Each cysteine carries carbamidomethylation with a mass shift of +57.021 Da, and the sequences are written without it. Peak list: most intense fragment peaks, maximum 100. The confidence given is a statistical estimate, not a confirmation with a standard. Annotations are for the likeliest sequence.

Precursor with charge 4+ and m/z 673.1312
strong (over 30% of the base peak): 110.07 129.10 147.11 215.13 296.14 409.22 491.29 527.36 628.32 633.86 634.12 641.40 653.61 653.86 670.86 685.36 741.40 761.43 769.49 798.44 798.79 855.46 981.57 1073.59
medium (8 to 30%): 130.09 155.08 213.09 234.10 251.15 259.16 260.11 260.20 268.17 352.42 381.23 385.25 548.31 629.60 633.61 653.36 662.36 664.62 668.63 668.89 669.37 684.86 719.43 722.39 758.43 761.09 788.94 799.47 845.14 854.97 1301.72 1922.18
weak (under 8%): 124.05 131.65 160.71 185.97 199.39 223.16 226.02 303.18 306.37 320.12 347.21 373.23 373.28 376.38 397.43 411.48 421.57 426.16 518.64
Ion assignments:
immonium H: 110.07
y1-H2O: 129.10
y1-NH3: 130.09
y1: 147.11
internal-PG: 155.08
internal-PD: 213.09
internal-HL-CO: 223.16
internal-HL: 251.15
y2: 260.20
internal-PGL: 268.17
b3: 296.14
y3: 373.28
a4: 381.23
y7 2+: 385.25
b4: 409.22
y9 2+: 491.29
y5: 527.36
y10 2+: 548.31
b10 2+: 628.32
y21 4+: 633.61
y6: 641.40
precursor-H2O 4+: 668.63
b11 2+: 684.86
b12 2+: 741.40
y19 3+: 761.09
y7: 769.49
b13-H2O 2+: 788.94
y20 3+: 798.79
b14 2+: 854.97
y9: 981.57
Assignment: GTHLWEFIRDILLNPDKNPGLIK (0.99)
PTMs: none; Elemental formula: C125H197N33O33; Precursor mass error: +7.6 ppm; Explained intensity: 53%; Residues whose order the peaks leave open: G1-T2, W5-D10, P15-D16, P19-G20

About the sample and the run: The origin of the sample is Homo sapiens. Proteolysis: trypsin. Fragmentation type: HCD.